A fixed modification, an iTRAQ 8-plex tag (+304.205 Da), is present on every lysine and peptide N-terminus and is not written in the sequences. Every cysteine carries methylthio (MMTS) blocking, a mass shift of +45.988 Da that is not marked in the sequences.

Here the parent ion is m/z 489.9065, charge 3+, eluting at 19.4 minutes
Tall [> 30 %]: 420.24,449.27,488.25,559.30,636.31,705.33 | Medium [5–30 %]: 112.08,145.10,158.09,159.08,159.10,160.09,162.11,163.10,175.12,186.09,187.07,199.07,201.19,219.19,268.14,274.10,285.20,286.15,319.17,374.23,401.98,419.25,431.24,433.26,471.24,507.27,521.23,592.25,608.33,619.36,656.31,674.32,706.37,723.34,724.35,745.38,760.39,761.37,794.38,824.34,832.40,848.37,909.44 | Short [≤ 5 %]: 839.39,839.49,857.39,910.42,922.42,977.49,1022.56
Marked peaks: 175.12 -> y1 +R, 431.24 -> y4 +GAQ, 488.25 -> y5 +G, 559.30 -> y6 +A, 674.32 -> y7 +D, 745.38 -> y8 +A, 832.40 -> y9 +S, 420.24 -> b1 +D, 507.27 -> b2 +S, 636.31 -> b3 +E, 723.34 -> b4 +S, 794.38 -> b5 +A, 286.15 -> y2-17, 656.31 -> y7-18, 705.33 -> b4-18, 608.33 -> a3, 159.08 -> SA internal, 187.07 -> AD internal
Proposed sequence: DSESADAGGAQR
Reliability: confident
Alternative assignments: nothing close
Modified residues: only the fixed ones
Molecular formula: C50[13C]7H94N19[15N]O25
Precursor error: +4.9 ppm
Matched intensity: 54%
Backbone bonds with an ion: 9 of 11
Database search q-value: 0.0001
Source protein: Sorting nexin-9 (SNX9, Q9Y5X1)
Position in protein: 180-191
Observed mass: 1466.698 Da
Order not fixed by the main ion series: G9-Q11

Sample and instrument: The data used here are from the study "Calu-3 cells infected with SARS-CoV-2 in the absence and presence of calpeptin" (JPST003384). In terms of species, the sample is from Homo sapiens. The study examines how the proteome of the human lung adenocarcinoma cell line Calu-3 changes on SARS-CoV-2 infection. Infection was done with and without calpeptin, a cysteine protease inhibitor that acts on the viral protease Mpro and on host cathepsin L and calpain. Each sample was fractionated, apparently by cation exchange, and the fractions were analysed by LC-MS/MS. Recorded for this sample: strain: Calu-3; material: cells. Digest: trypsin. The peptides were measured on TripleTOF 5600.